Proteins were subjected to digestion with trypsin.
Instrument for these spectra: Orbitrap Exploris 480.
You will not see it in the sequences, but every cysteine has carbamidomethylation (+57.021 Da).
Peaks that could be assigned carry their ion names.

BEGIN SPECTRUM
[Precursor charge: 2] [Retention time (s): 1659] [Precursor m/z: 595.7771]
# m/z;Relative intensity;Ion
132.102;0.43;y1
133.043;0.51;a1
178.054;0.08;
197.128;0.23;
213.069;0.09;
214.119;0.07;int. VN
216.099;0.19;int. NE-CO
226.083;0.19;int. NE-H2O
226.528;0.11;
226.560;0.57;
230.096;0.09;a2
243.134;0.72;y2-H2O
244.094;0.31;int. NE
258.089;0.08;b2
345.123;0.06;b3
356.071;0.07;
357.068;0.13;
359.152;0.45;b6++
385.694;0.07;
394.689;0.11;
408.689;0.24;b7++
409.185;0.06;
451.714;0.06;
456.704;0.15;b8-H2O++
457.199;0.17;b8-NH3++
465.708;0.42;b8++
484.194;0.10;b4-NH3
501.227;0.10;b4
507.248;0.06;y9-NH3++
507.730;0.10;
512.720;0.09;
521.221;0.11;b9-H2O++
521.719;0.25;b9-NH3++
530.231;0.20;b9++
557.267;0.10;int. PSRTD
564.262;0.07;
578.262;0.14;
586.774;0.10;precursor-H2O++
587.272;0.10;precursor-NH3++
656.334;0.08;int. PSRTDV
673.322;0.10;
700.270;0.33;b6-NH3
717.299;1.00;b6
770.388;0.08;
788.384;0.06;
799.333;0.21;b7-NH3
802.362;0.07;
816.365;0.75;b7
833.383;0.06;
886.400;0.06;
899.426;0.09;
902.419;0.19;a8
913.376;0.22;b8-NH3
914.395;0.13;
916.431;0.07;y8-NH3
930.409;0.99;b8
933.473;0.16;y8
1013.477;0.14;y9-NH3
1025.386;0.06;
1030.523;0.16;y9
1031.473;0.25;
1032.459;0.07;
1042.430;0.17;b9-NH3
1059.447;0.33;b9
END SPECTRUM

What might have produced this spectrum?
- CPSRTDVNEL [near certain, 99%]

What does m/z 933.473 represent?
Peak at m/z 933.473, assigned y8: the last 8 residues (SRTDVNEL), charge 1+.

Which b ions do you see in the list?
b2, b3, b4, b6, b7, b8 and b9.